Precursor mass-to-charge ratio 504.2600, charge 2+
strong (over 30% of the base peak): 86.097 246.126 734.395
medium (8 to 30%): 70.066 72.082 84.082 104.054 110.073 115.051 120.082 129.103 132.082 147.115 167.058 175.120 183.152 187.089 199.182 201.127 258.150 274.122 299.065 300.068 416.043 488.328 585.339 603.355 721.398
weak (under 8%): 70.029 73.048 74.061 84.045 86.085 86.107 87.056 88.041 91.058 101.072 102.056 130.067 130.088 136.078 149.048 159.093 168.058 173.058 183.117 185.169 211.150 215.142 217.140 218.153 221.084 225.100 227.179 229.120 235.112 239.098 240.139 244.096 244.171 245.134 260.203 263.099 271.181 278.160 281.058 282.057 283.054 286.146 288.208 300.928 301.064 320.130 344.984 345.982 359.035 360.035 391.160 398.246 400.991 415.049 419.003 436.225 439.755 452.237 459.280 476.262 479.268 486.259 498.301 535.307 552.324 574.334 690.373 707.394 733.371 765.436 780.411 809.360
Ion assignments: y1 = 175.120; y2 = 288.208; y4 = 488.328; y5 = 603.355; y6 = 734.395; b2 = 274.122; y2-NH3 = 271.181; y5-H2O = 585.339; y7-NH3 2+ = 452.237; a2 = 246.126; imm V = 72.082; imm T = 74.061; imm L/I = 86.097; imm D = 88.041; imm M = 104.054; imm W = 159.093
Best hit: SWMDTVIR (very likely)
Calculated monoisotopic mass: 1006.4906 Da | Cleavages seen: 5 of 7 | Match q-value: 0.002 | Protein: Dihydrolipoyllysine-residue acetyltransferase component of pyruvate dehydrogenase complex, mitochondrial (DLAT, P10515) | Residues: 497-504 | Taxon: Homo sapiens | Stretches of unproven order: S1-W2, T5-V6

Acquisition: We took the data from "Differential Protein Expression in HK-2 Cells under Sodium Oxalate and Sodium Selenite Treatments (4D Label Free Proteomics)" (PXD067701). This one is from Homo sapiens. Experimental condition: strain: HK-2; material: cells; treatment: sodium oxalate. Peptides were generated by digestion with trypsin. Note that the data were acquired on Q Exactive with HCD fragmentation.